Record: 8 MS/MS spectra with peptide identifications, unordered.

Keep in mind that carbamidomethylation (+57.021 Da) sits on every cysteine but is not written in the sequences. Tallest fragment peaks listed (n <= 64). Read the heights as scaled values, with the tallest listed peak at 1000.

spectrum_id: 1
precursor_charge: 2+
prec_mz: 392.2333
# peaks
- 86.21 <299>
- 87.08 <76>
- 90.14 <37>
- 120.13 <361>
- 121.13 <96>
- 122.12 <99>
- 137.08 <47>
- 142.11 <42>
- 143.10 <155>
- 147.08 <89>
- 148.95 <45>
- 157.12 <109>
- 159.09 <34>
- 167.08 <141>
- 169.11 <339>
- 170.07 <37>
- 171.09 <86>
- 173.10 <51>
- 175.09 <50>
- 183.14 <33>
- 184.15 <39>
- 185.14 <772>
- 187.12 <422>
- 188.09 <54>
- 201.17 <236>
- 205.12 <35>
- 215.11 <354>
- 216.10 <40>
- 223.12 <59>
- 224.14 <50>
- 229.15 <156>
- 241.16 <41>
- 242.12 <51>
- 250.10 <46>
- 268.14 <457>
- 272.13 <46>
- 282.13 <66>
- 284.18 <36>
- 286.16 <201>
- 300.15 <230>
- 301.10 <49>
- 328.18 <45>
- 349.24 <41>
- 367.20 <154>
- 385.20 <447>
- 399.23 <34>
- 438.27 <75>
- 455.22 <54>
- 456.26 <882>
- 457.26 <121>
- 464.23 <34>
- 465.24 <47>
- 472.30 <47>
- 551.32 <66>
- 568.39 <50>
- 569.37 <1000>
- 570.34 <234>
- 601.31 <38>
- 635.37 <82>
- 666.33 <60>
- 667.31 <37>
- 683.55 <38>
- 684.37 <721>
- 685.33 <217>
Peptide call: VDLAVTR(+10.01)
Chance of being right: 99%
Could also be: none in contention
Marked peaks: 86.21 L/I immonium, 167.08 y1-H2O+, 185.14 y1+, 187.12 a2+, 215.11 b2+, 268.14 y2-H2O+, 286.16 y2+, 300.15 a3+, 328.18 b3+, 367.20 y3-H2O+, 385.20 y3+, 399.23 b4+, 438.27 y4-H2O+, 456.26 y4+, 457.26 y4+ isotope, 551.32 y5-H2O+, 569.37 y5+, 570.34 y5+ isotope, 666.33 y6-H2O+, 684.37 y6+, 685.33 y6+ isotope

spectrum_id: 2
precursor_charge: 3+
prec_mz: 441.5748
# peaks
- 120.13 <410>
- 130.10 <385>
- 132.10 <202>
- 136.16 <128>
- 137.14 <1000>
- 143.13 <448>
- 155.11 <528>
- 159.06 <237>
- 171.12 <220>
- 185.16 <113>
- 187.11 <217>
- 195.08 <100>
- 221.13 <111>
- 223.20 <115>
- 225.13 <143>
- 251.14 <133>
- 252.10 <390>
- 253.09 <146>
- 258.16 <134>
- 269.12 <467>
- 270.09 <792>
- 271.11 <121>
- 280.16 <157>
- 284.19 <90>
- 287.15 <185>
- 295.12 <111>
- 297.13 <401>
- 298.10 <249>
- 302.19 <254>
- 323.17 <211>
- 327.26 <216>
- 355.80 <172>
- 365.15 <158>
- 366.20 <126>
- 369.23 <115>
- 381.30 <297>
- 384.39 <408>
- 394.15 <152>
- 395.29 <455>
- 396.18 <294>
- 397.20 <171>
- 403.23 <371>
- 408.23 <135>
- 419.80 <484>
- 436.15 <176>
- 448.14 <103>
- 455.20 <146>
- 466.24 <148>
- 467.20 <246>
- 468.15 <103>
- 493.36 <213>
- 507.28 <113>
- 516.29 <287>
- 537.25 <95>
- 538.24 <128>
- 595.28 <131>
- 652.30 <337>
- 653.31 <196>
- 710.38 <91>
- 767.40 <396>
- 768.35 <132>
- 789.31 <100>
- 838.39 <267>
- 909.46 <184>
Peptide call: QWVAAGGHITFK(+8.01)
Chance of being right: 99%
Could also be: none in contention
Marked peaks: 120.13 F immonium, 137.14 y1-H2O+, 155.11 y1+, 159.06 W immonium, 284.19 y2-H2O+, 287.15 a2+, 297.13 b2-H2O+, 302.19 y2+, 355.80 y6++, 384.39 y7++, 395.29 b8-H2O++, 403.23 y3+, 419.80 y8++, 455.20 y9++, 467.20 b4-H2O+, 468.15 b4-H2O+ isotope, 516.29 y4+, 538.24 b5-H2O+, 595.28 b6-H2O+, 652.30 b7-H2O+, 710.38 y6+, 767.40 y7+, 768.35 y7+ isotope, 789.31 b8-H2O+, 838.39 y8+, 909.46 y9+

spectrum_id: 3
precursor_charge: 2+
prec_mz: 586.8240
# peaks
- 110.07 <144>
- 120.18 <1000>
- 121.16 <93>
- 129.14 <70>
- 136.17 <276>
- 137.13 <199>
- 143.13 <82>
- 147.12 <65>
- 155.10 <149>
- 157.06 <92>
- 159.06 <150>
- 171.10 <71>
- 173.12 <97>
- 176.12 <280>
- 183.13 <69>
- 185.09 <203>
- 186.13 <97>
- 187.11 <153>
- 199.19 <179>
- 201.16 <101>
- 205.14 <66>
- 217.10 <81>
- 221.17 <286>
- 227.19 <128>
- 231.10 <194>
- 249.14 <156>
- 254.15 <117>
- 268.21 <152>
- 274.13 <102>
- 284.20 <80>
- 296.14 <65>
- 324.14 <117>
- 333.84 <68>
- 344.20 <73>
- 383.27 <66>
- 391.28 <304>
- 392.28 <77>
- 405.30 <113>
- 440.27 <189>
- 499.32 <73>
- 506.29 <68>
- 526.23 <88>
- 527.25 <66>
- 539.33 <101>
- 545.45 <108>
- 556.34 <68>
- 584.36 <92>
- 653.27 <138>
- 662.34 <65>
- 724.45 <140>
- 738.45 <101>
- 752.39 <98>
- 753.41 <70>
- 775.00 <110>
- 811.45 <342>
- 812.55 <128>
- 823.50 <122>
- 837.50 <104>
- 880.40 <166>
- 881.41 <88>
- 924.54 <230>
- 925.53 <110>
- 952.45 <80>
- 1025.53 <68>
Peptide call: FTLSANVGDLK(+8.01)
Chance of being right: 99%
Could also be: none in contention
Marked peaks: 155.10 y1+, 221.17 a2+, 231.10 b2-H2O+, 249.14 b2+, 268.21 y2+, 344.20 b3-H2O+, 383.27 y3+, 440.27 y4+, 539.33 y5+, 653.27 y6+, 724.45 y7+, 811.45 y8+, 812.55 y8+ isotope, 924.54 y9+, 925.53 y9+ isotope, 1025.53 y10+

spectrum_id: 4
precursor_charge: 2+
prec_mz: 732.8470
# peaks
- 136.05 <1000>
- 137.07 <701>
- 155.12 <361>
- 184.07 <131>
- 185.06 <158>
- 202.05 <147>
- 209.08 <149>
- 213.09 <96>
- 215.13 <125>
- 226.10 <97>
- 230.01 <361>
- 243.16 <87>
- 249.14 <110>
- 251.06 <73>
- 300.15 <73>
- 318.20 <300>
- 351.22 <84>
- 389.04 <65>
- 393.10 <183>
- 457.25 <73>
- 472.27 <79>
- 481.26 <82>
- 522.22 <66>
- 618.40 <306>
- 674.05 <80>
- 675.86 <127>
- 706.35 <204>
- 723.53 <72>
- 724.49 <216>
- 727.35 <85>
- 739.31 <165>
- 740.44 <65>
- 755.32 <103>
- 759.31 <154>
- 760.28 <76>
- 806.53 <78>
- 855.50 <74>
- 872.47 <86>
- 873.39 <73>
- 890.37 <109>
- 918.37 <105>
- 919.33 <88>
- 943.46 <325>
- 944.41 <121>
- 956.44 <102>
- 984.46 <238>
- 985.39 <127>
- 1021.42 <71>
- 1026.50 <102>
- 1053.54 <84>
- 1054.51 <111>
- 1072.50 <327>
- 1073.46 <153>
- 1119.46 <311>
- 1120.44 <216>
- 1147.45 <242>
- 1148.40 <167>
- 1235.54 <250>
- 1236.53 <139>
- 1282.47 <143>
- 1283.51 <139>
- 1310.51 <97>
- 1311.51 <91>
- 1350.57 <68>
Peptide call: NDYEAR(+10.01)PQYYK(+8.01)
Chance of being right: 99%
Could also be: none in contention
Marked peaks: 136.05 Y immonium, 155.12 y1+, 202.05 a2+, 213.09 b2-NH3+, 230.01 b2+, 300.15 y2-H2O+, 318.20 y2+, 393.10 b3+, 472.27 y7++, 481.26 y3+, 522.22 b4+, 618.40 y9++, 675.86 y10++, 706.35 y5+, 759.31 b6+, 760.28 b6+ isotope, 855.50 y6-NH3+, 872.47 y6+, 943.46 y7+, 944.41 y7+ isotope, 956.44 a8+, 984.46 b8+, 985.39 b8+ isotope, 1054.51 y8-H2O+, 1072.50 y8+, 1073.46 y8+ isotope, 1119.46 a9+, 1147.45 b9+, 1148.40 b9+ isotope, 1235.54 y9+, 1236.53 y9+ isotope, 1310.51 b10+, 1311.51 b10+ isotope, 1350.57 y10+

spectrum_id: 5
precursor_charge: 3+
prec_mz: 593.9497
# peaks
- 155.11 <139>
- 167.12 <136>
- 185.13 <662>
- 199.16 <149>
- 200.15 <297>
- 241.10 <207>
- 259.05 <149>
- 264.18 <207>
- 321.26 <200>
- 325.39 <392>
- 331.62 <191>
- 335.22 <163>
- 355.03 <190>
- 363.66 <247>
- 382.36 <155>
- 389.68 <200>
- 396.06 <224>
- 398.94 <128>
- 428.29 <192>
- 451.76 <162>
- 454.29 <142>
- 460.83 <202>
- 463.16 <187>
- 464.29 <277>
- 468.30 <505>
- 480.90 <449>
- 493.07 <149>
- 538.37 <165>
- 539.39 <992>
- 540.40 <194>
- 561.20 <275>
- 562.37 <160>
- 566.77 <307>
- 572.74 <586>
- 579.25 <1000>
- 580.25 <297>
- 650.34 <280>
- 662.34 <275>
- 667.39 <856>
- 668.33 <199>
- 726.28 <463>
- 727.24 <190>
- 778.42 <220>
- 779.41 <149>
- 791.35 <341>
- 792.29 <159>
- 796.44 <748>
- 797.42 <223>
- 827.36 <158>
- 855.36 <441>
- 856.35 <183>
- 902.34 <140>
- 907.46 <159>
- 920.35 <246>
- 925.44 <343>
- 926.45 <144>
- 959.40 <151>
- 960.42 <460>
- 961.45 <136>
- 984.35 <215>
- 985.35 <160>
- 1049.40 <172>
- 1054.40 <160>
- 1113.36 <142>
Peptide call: R(+10.01)PAEDM(+15.99)EEEQAFK(+8.01)R(+10.01)
Chance of being right: 99%
Could also be: none in contention
Marked peaks: 167.12 y1-H2O+, 185.13 y1+, 264.18 b2+, 321.26 y2+, 335.22 b3+, 363.66 b6++, 398.94 y6++, 428.29 b7++, 463.16 y7++, 464.29 b4+, 468.30 y3+, 539.39 y4+, 540.40 y4+ isotope, 579.25 b5+, 580.25 b5+ isotope, 667.39 y5+, 668.33 y5+ isotope, 726.28 b6+, 727.24 b6+ isotope, 778.42 y6-H2O+, 796.44 y6+, 797.42 y6+ isotope, 855.36 b7+, 856.35 b7+ isotope, 907.46 y7-H2O+, 925.44 y7+, 926.45 y7+ isotope, 984.35 b8+, 985.35 b8+ isotope, 1054.40 y8+, 1113.36 b9+

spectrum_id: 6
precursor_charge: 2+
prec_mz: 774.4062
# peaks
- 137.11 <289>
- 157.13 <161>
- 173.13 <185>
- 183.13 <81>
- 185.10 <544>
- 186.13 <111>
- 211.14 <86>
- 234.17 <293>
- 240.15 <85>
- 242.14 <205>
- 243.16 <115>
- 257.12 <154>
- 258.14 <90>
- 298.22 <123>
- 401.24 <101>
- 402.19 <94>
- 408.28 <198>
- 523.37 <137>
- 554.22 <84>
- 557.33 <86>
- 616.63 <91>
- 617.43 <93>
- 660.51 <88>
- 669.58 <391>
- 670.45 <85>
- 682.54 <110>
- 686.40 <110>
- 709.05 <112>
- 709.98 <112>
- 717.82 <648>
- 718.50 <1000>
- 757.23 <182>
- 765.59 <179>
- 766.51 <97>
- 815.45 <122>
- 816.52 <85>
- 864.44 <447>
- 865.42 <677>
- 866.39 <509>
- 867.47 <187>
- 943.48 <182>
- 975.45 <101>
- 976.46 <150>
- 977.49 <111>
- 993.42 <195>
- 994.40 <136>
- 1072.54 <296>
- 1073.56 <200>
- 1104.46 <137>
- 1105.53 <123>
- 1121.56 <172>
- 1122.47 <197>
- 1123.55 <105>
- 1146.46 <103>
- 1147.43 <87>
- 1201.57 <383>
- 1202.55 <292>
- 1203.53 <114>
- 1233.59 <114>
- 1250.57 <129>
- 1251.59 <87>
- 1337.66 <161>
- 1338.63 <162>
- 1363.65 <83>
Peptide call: IPK(+8.01)EEQEETSAIR(+10.01)
Chance of being right: 99%
Could also be: none in contention
Marked peaks: 183.13 a2+, 185.10 y1+, 211.14 b2+, 298.22 y2+, 408.28 y7++, 557.33 y5+, 669.58 y11++, 682.54 b12++, 686.40 y6+, 717.82 y12++, 765.59 parent-H2O++, 815.45 y7+, 943.48 y8+, 1072.54 y9+, 1073.56 y9+ isotope, 1201.57 y10+, 1202.55 y10+ isotope, 1233.59 b11-NH3+, 1250.57 b11+, 1251.59 b11+ isotope, 1337.66 y11+, 1338.63 y11+ isotope, 1363.65 b12+

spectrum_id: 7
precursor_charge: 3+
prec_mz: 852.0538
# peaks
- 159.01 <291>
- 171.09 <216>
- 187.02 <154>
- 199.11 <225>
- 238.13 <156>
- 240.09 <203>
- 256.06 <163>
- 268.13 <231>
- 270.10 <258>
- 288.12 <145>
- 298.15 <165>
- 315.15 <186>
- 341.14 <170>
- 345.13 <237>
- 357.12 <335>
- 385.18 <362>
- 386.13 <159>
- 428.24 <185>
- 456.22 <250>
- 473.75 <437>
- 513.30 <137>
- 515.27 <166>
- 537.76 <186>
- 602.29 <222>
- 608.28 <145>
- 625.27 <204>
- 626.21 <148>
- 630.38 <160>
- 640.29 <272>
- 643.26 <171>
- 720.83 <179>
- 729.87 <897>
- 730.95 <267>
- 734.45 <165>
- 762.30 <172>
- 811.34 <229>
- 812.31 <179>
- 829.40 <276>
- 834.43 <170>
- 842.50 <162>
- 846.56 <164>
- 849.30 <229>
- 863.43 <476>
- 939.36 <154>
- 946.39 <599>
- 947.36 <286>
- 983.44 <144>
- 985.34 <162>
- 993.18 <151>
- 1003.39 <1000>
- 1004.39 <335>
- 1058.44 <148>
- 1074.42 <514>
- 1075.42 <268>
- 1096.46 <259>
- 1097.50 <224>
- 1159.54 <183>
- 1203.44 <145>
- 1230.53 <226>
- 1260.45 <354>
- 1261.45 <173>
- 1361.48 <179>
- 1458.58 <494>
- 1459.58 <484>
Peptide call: GTEAGQVGEPGIPTGEAGPSCSSASDK(+8.01)
Chance of being right: 99%
Could also be: none in contention
Marked peaks: 159.01 b2+, 270.10 y2+, 288.12 b3+, 341.14 b4-H2O+, 357.12 y3+, 428.24 y4+, 473.75 y9++, 515.27 y5+, 537.76 y11++, 602.29 y6+, 625.27 b7-H2O+, 643.26 b7+, 720.83 y15-H2O++, 729.87 y15++, 762.30 y7+, 811.34 b9-H2O+, 829.40 b9+, 849.30 y8+, 863.43 y18++, 946.39 y9+, 947.36 y9+ isotope, 983.44 b11+, 985.34 y10-H2O+, 1003.39 y10+, 1004.39 y10+ isotope, 1074.42 y11+, 1075.42 y11+ isotope, 1096.46 b12+, 1097.50 b12+ isotope, 1203.44 y12+, 1260.45 y13+, 1261.45 y13+ isotope, 1361.48 y14+, 1458.58 y15+, 1459.58 y15+ isotope

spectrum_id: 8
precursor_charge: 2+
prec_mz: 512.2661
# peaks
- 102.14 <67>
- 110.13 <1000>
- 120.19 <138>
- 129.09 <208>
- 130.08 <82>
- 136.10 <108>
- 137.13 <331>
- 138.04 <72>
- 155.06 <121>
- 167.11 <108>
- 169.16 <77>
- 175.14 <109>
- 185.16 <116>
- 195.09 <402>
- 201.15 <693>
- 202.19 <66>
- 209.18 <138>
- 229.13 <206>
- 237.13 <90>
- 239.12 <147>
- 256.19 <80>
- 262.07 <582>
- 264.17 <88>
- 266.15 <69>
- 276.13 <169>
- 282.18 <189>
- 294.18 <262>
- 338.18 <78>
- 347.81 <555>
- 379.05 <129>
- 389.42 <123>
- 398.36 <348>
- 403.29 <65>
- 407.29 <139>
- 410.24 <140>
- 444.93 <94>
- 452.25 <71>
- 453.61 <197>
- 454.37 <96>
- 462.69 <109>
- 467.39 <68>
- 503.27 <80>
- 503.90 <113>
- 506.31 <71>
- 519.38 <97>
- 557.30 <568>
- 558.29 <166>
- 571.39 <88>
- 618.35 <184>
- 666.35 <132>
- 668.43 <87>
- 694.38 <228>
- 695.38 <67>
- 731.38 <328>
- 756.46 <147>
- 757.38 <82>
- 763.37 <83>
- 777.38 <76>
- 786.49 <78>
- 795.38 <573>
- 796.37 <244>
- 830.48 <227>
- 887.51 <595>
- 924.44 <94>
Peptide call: VETHFQPR(+10.01)
Chance of being right: 99%
Could also be: none in contention
Marked peaks: 110.13 H immonium, 120.19 F immonium, 167.11 y1-H2O+, 185.16 y1+, 201.15 a2+, 229.13 b2+, 264.17 y2-H2O+, 282.18 y2+, 347.81 y5++, 398.36 y6++, 410.24 y3+, 462.69 y7++, 467.39 b4+, 503.27 parent-H2O++, 557.30 y4+, 558.29 y4+ isotope, 694.38 y5+, 695.38 y5+ isotope, 777.38 y6-H2O+, 795.38 y6+, 796.37 y6+ isotope, 924.44 y7+

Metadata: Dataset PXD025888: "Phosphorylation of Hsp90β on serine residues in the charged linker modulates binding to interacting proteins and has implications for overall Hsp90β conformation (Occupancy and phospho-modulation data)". Organism(s): Homo sapiens. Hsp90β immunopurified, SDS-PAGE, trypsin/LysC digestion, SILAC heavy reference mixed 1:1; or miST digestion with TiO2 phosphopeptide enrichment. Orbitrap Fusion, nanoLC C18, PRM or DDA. Source instrument: Orbitrap Fusion. Fragment tolerance: 0.5 m/z.